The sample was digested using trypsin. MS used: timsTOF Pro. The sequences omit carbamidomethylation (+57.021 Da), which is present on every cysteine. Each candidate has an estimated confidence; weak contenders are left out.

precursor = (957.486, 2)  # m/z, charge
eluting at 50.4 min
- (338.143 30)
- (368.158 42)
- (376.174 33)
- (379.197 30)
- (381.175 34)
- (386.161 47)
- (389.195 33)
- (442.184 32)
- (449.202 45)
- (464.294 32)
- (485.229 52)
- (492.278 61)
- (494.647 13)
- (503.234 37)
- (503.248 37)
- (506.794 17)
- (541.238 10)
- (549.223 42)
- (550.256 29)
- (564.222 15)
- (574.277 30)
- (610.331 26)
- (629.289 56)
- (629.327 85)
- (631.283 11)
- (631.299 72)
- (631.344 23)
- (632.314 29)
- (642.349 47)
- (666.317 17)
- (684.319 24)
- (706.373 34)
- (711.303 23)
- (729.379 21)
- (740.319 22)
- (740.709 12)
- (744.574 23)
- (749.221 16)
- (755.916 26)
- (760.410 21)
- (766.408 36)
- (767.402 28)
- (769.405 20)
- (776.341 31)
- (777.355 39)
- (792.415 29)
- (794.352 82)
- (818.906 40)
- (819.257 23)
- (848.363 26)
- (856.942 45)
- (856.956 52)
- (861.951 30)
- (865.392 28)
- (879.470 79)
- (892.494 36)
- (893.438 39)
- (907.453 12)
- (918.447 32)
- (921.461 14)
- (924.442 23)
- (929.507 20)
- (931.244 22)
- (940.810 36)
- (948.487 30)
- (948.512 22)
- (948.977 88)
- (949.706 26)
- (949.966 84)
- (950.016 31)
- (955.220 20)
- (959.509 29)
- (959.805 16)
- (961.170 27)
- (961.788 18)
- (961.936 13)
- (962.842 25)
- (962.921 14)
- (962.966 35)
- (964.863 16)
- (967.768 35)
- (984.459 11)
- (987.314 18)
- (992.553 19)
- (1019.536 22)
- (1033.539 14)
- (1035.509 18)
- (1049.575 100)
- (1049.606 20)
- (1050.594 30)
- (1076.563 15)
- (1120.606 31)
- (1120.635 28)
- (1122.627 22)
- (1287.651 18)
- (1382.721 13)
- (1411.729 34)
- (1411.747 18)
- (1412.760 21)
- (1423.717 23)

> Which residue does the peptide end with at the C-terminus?
K = lysine.

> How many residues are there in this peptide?
The peptide has 17 residues.

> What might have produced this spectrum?
NSTTVQYAGLLHHLTMK
Assignment confidence: secure

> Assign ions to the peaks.
m/z 379.20: y3
m/z 386.16: b4-H2O
m/z 485.23: b5-H2O
m/z 492.28: y4
m/z 503.25: b5
m/z 631.30: b6
m/z 642.35: y11²⁺
m/z 706.37: y12²⁺
m/z 755.92: y13²⁺
m/z 766.41: y6
m/z 776.34: b7-H2O
m/z 777.36: b7-NH3
m/z 794.35: b7
m/z 818.91: b15²⁺
m/z 848.36: b8-NH3
m/z 856.96: y15²⁺
m/z 865.39: b8
m/z 879.47: y7
m/z 948.49: precursor-H2O²⁺
m/z 948.98: precursor-NH3²⁺
m/z 992.55: y8
m/z 1035.51: b10
m/z 1049.61: y9
m/z 1120.64: y10
m/z 1411.75: y12
m/z 1412.76: y12 isotope

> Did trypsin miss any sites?
No.

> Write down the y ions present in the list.
y3, y4, y6, y7, y8, y9, y10, y11, y12, y13 and y15.

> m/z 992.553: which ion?
That peak, m/z 992.553, is y8: the last 8 residues (LLHHLTMK), charge 1+.